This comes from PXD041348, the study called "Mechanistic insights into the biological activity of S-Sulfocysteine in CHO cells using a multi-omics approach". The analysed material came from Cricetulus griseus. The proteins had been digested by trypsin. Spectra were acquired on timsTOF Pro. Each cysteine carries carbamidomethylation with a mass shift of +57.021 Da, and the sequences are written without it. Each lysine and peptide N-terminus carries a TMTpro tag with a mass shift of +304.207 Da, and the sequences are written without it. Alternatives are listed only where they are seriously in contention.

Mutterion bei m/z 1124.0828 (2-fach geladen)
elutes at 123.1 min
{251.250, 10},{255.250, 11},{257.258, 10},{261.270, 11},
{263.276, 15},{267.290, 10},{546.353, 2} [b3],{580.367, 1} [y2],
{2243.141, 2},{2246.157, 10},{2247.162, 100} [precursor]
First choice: AGLPGFYDPCVGEEK [possible, 60%]
Neutral mass: 2246.151 Da